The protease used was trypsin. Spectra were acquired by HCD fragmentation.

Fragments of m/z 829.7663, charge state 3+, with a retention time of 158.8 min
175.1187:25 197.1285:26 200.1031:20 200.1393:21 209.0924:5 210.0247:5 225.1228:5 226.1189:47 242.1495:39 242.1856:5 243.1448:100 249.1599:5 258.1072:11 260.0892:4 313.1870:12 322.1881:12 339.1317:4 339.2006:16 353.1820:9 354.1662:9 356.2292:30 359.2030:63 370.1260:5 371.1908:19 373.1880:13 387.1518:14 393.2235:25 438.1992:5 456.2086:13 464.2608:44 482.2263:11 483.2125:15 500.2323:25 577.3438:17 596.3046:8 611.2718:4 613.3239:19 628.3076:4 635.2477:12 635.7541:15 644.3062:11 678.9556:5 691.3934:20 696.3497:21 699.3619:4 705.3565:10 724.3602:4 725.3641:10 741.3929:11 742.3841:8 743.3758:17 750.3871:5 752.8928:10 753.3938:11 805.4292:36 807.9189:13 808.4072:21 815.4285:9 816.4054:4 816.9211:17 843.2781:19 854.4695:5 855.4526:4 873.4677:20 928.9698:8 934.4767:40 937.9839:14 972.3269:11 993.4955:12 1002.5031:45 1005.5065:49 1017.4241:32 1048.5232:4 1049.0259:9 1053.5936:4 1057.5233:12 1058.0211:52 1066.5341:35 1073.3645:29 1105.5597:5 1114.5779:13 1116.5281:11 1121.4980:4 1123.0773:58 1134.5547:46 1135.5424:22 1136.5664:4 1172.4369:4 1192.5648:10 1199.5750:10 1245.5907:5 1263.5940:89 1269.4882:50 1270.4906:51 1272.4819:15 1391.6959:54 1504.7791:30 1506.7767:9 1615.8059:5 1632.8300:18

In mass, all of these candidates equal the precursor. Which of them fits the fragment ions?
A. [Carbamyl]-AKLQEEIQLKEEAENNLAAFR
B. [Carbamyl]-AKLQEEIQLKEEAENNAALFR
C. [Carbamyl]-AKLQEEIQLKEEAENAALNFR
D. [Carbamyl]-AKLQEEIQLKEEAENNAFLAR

A
b and y ions matched: 27 for A, 25 for B, 24 for C and 24 for D.

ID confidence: strong
Alternative assignments: AK[Carbamyl]LQEEIQLKEEAENNLAAFR, very weak
Matched peaks (top candidate): 175.1187 is y1, 226.1189 is b2-NH3, 242.1495 is internal-LQ, 242.1856 is internal-KL, 243.1448 is b2, 258.1072 is internal-QE, 322.1881 is y2, 339.2006 is b3-NH3, 353.1820 is internal-LQE-H2O, 356.2292 is b3, 371.1908 is internal-LQE, 387.1518 is internal-QEE, 393.2235 is y3, 464.2608 is y4, 500.2323 is internal-LQEE, 577.3438 is y5, 596.3046 is b5-NH3, 613.3239 is b5, 691.3934 is y6, 696.3497 is y12^2, 724.3602 is b6-H2O, 742.3841 is b6, 752.8928 is y13^2, 753.3938 is y13^2 M+1, 805.4292 is y7, 807.9189 is y14-H2O^2, 808.4072 is y14-NH3^2, 816.9211 is y14^2, 855.4526 is b7, 873.4677 is y15^2, 928.9698 is y16-H2O^2, 934.4767 is y8, 937.9839 is y16^2, 993.4955 is y17-H2O^2, 1002.5031 is y17^2, 1005.5065 is y9, 1057.5233 is y18-H2O^2, 1058.0211 is y18-NH3^2, 1066.5341 is y18^2, 1114.5779 is y19-NH3^2, 1116.5281 is y10-H2O, 1123.0773 is y19^2, 1134.5547 is y10, 1245.5907 is y11-H2O, 1263.5940 is y11, 1391.6959 is y12, 1504.7791 is y13, 1615.8059 is y14-NH3, 1632.8300 is y14